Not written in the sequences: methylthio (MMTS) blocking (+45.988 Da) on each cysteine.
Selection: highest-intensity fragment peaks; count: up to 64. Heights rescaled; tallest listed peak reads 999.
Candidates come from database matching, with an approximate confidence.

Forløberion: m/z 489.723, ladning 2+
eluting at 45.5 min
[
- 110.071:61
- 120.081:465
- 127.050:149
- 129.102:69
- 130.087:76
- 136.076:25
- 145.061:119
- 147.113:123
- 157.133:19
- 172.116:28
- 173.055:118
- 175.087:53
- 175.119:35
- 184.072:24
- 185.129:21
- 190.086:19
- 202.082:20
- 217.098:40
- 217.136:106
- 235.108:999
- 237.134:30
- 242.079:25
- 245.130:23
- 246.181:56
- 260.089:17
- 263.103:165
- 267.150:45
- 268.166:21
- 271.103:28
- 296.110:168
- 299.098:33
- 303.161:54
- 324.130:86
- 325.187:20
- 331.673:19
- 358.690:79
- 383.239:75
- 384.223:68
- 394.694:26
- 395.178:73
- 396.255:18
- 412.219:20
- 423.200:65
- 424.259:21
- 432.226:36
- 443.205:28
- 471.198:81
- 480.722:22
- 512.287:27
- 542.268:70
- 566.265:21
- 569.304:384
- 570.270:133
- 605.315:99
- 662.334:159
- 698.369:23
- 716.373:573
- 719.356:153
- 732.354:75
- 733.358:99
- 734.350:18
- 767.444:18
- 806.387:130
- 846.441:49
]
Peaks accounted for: 147.113 = y1 +K, 296.110 = y2 +C, 395.178 = y3 +V, 605.315 = y5 +PL, 303.161 = y5^2, 662.334 = y6 +G, 331.673 = y6^2, 719.356 = y7 +G, 806.387 = y8 +S, 173.055 = b2 +GD, 260.089 = b3 +S, 129.102 = y1-18, 130.087 = y1-17, 394.694 = y8-18^2, 242.079 = b3-18, 299.098 = b4-18, 145.061 = a2, 480.722 = precursor-18^2, 184.072 = internal SGG-18, 202.082 = internal SGG, 268.166 = internal GPL, 325.187 = internal GGPL
Assignment: GDSGGPLVCK (confidence 99%)
Chemical formula: C39H67N11O14S2; Monoisotopic mass: 977.4310 Da; Matched intensity: 26%; Cleavages seen: 7 of 9; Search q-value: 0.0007; Measured neutral mass: 977.431 Da; Residues the ladder does not order: G1-D2, P6-L7

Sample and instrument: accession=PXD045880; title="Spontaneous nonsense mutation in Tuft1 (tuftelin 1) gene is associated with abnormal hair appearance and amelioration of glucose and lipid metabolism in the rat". The sample was prepared from Rattus norvegicus. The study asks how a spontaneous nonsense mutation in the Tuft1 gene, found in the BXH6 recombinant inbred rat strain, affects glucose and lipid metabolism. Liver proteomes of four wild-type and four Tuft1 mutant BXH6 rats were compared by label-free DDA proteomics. Experimental condition: strain: BXH6 recombinant inbred; material: liver; genotype: Tuft1 nonsense mutant. The protease here was trypsin. The fragmentation method was HCD, and the measurements were made on Orbitrap Exploris 480.